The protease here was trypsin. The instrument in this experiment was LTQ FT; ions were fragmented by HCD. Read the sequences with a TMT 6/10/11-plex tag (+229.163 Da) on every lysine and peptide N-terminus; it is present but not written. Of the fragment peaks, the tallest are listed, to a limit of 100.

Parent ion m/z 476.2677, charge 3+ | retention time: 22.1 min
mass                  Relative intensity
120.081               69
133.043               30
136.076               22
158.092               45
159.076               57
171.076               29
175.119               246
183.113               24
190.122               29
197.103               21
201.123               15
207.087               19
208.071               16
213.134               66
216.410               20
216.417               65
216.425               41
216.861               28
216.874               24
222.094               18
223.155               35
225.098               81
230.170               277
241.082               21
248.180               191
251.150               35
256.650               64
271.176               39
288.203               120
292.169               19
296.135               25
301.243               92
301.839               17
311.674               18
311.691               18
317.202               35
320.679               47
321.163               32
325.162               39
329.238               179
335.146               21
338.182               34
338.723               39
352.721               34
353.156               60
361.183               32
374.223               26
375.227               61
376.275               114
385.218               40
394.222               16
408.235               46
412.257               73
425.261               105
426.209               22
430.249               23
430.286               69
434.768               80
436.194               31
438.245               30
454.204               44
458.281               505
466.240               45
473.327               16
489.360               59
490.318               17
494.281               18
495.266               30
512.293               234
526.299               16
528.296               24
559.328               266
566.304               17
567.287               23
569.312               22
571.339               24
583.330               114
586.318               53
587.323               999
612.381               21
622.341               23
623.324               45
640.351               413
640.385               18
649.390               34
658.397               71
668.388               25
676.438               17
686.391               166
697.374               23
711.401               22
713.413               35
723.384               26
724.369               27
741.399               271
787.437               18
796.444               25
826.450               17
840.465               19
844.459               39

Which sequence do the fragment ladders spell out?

The precursor m/z of 476.2677 at charge 3+ translates to a neutral mass of 1425.781 Da.

The y-ion series, read from the C-terminus, with a start of 19.018 (water plus a proton):
y1 175.119: +156.101 = R
y2 288.203: +113.084 = L/I
y3 425.261: +137.058 = H
y4 512.293: +87.032 = S
y5 583.330: +71.037 = A
y6 640.351: +57.021 = G
y7 741.399: +101.048 = T
y8 840.465: +99.066 = V
Taking the last y ion from MH+ leaves 586.32 = a gap that this step does not resolve

The b series is read from the N-terminus and starts from a proton (1.007):
b1 329.238: +328.231 = V with the terminal +229.16
b2 458.281: +129.043 = E
b3 587.323: +129.042 = E
b4 686.391: +99.068 = V
b5 787.437: +101.046 = T
b6 844.459: +57.022 = G

It matches VEEVTGASHIR, which is 1425.778 Da by calculation. Caveat: nothing in these steps tells L from I.

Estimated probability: 0.99
Peak labels:
158.092	y(1)-NH3+
159.076	int TG
175.119	y(1)+
183.113	int VT-H2O
197.103	int SH-CO
201.123	int VT
207.087	int SH-H2O
213.134	y(3)++
223.155	int HI-CO
225.098	int SH
230.170	whole tag
251.150	int HI
256.650	y(4)++
271.176	y(2)-NH3+
288.203	y(2)+
292.169	y(5)++
296.135	int ASH
301.243	a(1)+
311.674	y(6)-H2O++
320.679	y(6)++
329.238	b(1)+
338.182	int SHI
353.156	int GASH
408.235	y(3)-NH3+
425.261	y(3)+
430.286	a(2)+
458.281	b(2)+
494.281	y(4)-H2O+
495.266	y(4)-NH3+
512.293	y(4)+
559.328	a(3)+
566.304	y(5)-NH3+
569.312	b(3)-H2O+
583.330	y(5)+
587.323	b(3)+
622.341	y(6)-H2O+
623.324	y(6)-NH3+
640.351	y(6)+
658.397	a(4)+
686.391	b(4)+
723.384	y(7)-H2O+
724.369	y(7)-NH3+
741.399	y(7)+
787.437	b(5)+
826.450	b(6)-H2O+
840.465	y(8)+
844.459	b(6)+